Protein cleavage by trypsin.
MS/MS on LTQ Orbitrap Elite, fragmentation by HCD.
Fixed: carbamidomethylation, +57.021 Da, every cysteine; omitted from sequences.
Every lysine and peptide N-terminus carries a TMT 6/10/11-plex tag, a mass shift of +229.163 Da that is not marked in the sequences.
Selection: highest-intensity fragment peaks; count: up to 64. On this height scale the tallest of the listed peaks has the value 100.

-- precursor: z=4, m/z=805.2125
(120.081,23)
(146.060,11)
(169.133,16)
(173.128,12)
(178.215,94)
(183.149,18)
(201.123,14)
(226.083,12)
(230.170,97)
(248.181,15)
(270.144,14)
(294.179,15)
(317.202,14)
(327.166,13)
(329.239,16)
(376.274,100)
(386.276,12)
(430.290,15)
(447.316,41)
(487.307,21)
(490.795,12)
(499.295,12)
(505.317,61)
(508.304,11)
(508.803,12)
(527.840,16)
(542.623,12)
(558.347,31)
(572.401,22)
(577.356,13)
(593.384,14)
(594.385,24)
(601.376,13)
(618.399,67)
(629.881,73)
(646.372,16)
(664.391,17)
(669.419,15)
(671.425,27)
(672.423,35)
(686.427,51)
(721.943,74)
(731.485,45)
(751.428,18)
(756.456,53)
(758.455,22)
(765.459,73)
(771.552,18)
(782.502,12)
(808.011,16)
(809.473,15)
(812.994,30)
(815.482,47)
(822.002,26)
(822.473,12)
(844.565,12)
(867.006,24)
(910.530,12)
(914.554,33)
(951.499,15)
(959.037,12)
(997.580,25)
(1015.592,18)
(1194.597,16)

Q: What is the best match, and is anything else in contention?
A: ALKPGEFGLASICNGGGGASALLIEK - 99%

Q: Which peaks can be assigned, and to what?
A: 376.274 (y1) | 230.170 (whole tag) | 721.943 (b10^2) | 765.459 (b11^2) | 629.881 (b8^2) | 618.399 (y3) | 505.317 (y2) | 756.456 (b11-18^2) | 686.427 (b9^2) | 731.485 (y4) | 812.994 (b12-18^2) | 822.002 (b12^2) | 120.081 (imm F) | 487.307 (y2-18) | 771.552 (b3) | 527.840 (b6^2) | 201.123 (internal SI) | 601.376 (b7^2) | 844.565 (y5) | 173.128 (internal SI-28) | 959.037 (b14^2) | 386.276 (b3^2)

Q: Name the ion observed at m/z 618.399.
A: m/z 618.399 is due to y3, that is, the last 3 residues (IEK), charge 1+.

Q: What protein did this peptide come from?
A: Acetyl-CoA acetyltransferase, mitochondrial (Acat1, Q8QZT1), residues 398 to 423.